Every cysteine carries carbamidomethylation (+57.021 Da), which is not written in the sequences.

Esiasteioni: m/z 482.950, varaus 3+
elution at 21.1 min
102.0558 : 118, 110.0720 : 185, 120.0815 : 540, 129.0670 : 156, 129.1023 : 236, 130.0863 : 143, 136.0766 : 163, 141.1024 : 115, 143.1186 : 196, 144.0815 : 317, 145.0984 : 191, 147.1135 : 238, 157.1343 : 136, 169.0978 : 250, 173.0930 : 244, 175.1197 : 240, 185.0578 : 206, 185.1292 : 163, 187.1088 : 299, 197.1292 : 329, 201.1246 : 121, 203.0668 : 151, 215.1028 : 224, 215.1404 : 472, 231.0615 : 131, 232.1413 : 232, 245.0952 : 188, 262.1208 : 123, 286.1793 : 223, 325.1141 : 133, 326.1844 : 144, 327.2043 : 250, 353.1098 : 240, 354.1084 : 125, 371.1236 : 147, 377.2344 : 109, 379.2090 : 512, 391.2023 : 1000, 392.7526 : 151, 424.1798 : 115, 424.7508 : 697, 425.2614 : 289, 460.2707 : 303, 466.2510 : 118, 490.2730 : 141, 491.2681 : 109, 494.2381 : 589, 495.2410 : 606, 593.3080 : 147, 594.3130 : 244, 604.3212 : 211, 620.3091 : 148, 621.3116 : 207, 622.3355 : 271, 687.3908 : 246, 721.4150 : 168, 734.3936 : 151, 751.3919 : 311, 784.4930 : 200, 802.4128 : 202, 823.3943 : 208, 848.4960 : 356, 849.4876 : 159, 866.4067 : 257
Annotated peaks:
147.1135	y1
848.4960	y7
424.7508	y7++
460.2707	y8++
129.1023	y1-H2O
130.0863	y1-NH3
102.0558	a1
215.1404	a2
Candidate: EITALAPSIM(diox)KIK
Reliability: 0.40
Other possibilities: n/a
Measured neutral mass: 1445.828 Da

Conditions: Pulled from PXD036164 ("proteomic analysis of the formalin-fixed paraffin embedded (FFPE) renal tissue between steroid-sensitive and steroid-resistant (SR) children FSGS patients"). In terms of species, the sample is from Homo sapiens. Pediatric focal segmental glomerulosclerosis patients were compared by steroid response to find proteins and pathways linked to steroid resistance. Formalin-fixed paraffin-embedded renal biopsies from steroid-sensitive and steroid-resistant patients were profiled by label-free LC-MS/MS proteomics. The sample: material: kidney biopsy, formalin-fixed paraffin-embedded; clinical group: focal segmental glomerulosclerosis (children). The peptides come from proteins digested with trypsin. Precursors were fragmented using HCD; instrument: Q Exactive HF.